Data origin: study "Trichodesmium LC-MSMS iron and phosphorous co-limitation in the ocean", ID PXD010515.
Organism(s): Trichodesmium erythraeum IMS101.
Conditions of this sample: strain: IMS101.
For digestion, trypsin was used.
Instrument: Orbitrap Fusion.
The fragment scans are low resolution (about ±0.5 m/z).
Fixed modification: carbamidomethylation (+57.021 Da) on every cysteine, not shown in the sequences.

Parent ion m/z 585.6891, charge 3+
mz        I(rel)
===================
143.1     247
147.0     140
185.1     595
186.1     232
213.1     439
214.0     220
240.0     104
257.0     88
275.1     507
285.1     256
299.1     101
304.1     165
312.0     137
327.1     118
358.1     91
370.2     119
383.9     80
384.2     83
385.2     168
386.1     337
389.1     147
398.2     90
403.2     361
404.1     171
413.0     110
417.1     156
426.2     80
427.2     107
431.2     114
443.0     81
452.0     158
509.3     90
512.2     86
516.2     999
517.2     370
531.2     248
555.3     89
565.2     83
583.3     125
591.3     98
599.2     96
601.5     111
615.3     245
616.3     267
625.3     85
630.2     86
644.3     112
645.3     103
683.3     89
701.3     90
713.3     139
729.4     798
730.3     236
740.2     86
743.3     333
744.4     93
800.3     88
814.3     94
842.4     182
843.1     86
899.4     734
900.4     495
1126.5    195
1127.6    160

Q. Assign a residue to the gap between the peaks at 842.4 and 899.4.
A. Measured gap 57.0 versus residue mass 57.0: a match to glycine (G).

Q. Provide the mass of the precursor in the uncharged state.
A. The neutral mass is 1754.045 Da, from (m/z − 1.00728) × 3.

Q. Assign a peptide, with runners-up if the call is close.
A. VIVFGLGGIGLNVIQGAK, 0.99

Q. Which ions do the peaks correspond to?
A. 516.2 = y(5) or b(5), 729.4 = y(7), 899.4 = y(9), 185.1 = a(2), 275.1 = y(3), 900.4 = y(9) 13C, 213.1 = b(2), 403.2 = y(4), 386.1 = y(4)-NH3, 743.3 = b(8), 615.3 = y(6), 730.3 = y(7) 13C, 1126.5 = y(12), 842.4 = y(8), 385.2 = y(4)-H2O, 1127.6 = y(12) 13C, 147.0 = y(1), 312.0 = b(3), 431.2 = a(4), 744.4 = b(8) 13C, 257.0 = y(3)-H2O

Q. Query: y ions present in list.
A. y1, y3, y4, y6, y7, y8, y9 and y12.

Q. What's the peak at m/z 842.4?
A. The ion y(8) gives the peak at m/z 842.4; it corresponds to the last 8 residues (LNVIQGAK), charge 1+.

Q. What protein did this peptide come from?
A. S-(hydroxymethyl)glutathione dehydrogenase (Tery_2840, Q110R0), residues 190 to 207.

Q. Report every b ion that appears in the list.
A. b2, b3 and b8.